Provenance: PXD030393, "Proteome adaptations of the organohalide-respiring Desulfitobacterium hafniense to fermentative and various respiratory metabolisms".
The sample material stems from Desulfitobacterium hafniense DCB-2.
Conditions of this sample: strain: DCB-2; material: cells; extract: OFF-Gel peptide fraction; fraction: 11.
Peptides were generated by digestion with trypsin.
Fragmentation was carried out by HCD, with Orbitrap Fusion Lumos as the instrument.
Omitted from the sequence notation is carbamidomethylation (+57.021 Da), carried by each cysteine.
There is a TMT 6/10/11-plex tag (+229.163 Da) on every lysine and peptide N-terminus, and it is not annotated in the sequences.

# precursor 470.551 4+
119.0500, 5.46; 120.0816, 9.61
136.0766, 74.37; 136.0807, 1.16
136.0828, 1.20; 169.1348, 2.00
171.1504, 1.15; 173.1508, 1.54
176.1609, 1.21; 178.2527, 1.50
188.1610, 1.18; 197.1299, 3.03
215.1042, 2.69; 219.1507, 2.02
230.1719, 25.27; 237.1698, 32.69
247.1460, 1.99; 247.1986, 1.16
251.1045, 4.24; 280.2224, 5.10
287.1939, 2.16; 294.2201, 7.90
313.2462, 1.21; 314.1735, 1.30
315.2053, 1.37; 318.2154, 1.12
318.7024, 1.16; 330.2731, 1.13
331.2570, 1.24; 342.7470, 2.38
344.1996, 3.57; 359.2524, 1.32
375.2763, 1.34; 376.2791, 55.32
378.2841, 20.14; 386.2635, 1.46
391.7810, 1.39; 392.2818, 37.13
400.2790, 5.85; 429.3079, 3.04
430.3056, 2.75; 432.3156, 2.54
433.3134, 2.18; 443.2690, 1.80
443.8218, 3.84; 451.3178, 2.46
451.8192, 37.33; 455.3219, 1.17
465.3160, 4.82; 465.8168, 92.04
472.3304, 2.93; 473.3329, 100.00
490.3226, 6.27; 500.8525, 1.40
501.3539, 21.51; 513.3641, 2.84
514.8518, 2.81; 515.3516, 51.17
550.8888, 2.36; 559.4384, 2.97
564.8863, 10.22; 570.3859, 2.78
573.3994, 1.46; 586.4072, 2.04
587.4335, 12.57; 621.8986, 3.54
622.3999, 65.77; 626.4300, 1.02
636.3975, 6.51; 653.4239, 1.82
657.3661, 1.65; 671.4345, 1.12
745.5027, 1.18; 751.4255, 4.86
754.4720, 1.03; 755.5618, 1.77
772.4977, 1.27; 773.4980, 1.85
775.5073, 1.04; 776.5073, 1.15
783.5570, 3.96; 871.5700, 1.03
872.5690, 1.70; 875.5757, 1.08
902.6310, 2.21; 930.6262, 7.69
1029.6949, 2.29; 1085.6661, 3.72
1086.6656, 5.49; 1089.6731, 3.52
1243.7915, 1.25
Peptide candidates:
* KPVFVVDYPK [0.99]
Elemental formula: C83[13C]12H150N15[15N]3O20
Calculated mass: 1878.1587 Da
Bond coverage: 9 of 9
Precursor neutral mass: 1878.175 Da
Peaks accounted for:
* 376.2791 = y(1)
* 473.3329 = y(2)
* 237.1698 = y(2)^2+
* 636.3975 = y(3)
* 318.7024 = y(3)^2+
* 751.4255 = y(4)
* 587.4335 = b(1)
* 294.2201 = b(1)^2+
* 342.7470 = b(2)^2+
* 783.5570 = b(3)
* 392.2818 = b(3)^2+
* 930.6262 = b(4)
* 465.8168 = b(4)^2+
* 1029.6949 = b(5)
* 515.3516 = b(5)^2+
* 564.8863 = b(6)^2+
* 1243.7915 = b(7)
* 622.3999 = b(7)^2+
* 359.2524 = y(1)-17
* 455.3219 = y(2)-18
* 559.4384 = a(1)
* 755.5618 = a(3)
* 902.6310 = a(4)
* 169.1348 = int(PV-28)
* 197.1299 = int(PV)
* 215.1042 = int(VD)
* 219.1507 = int(VF-28)
* 247.1460 = int(VF)
* 314.1735 = int(VVD)
* 344.1996 = int(PVF)
* 443.2690 = int(PVFV)
* 657.3661 = int(PVFVVD)
* 120.0816 = F immonium
* 136.0766 = Y immonium
* 230.1719 = intact tag